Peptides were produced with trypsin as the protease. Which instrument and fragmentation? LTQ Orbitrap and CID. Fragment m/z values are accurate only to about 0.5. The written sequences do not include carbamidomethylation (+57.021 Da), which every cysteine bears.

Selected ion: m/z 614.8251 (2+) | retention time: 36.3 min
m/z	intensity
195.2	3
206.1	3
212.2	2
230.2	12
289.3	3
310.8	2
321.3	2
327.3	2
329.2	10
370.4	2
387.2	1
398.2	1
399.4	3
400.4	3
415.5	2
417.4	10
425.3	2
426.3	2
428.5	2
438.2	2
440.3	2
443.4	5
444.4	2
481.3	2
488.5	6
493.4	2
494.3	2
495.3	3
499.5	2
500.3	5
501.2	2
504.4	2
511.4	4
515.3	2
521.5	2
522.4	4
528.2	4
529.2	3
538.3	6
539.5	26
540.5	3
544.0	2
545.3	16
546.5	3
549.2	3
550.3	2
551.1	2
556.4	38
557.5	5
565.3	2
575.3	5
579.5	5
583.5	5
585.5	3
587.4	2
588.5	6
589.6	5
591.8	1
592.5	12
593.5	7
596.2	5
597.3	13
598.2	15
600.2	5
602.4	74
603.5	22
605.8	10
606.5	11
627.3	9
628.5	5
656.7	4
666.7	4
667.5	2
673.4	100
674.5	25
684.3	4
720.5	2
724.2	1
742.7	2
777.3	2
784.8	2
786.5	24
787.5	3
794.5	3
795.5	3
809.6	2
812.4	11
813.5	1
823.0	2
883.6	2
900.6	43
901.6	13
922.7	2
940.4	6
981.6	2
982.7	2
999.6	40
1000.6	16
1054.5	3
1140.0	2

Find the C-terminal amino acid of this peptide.
Arginine, i.e. R.

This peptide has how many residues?
Residues: 12.

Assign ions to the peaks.
289.3 = y2, 417.4 = y3, 545.3 = y5, 602.4 = y6, 673.4 = y7, 786.5 = y8, 900.6 = y9, 999.6 = y10, 500.3 = y10^2, 230.2 = b2, 329.2 = b3, 443.4 = b4, 556.4 = b5, 627.3 = b6, 812.4 = b9, 883.6 = y9-NH3, 425.3 = b4-H2O, 426.3 = b4-NH3, 538.3 = b5-H2O, 539.5 = b5-NH3, 794.5 = b9-H2O, 795.5 = b9-NH3, 605.8 = prec-H2O^2, 444.4 = b4+i, 540.5 = b5-NH3+i, 546.5 = y5+i, 557.5 = b5+i, 603.5 = y6+i, 628.5 = b6+i, 674.5 = y7+i, 787.5 = y8+i, 813.5 = b9+i, 901.6 = y9+i, 1000.6 = y10+i

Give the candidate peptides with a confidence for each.
- TQVNIAGGAQNR (almost certain, 99%)

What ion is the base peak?
The m/z 673.4 peak is y7, meaning the last 7 residues (AGGAQNR), charge 1+.

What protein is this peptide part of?
SRPBCC family protein (HB770_25375, A0A7G6RM91, Rhizobium leguminosarum), residues 2 to 13.

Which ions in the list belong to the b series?
b2, b3, b4, b5, b6 and b9.